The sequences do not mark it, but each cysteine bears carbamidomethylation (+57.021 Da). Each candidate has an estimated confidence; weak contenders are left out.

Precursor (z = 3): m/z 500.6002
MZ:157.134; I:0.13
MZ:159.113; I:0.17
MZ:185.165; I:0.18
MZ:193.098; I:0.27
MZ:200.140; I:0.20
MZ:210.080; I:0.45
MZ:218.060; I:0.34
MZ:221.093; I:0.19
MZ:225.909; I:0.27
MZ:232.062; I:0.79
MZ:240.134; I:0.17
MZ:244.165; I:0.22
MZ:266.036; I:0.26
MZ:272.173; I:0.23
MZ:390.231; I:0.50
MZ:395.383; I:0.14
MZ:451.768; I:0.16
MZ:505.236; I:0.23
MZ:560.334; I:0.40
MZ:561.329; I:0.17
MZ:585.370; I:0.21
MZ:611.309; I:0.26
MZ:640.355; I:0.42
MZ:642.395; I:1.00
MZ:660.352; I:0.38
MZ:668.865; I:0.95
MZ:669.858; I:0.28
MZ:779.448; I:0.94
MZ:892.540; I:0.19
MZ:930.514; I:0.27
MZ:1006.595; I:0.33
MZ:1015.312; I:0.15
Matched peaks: y2 +PR 272.173; y5 +SLL 585.370; y6 +G 642.395; y7 +H 779.448; y7++ 390.231; y8 +I 892.540; y9 +N 1006.595; y10++ +L 560.334; y11++ +C 640.355; y12++ +G 668.865; b2 +YG 221.093; y12-NH3++ 660.352; a2 193.098; internal-GC 218.060
Top hit: YGCLNIHGSLLPR (near certain, 99%)
Modifications: only the fixed ones; Chemical formula: C66H106N20O18S; Calculated mass: 1498.7715 Da; Precursor error: +4.9 ppm; Matched intensity: 59%

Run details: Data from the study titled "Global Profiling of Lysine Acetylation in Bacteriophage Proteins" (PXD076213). Cleaved with trypsin. MS/MS on Q Exactive HF, fragmentation by HCD.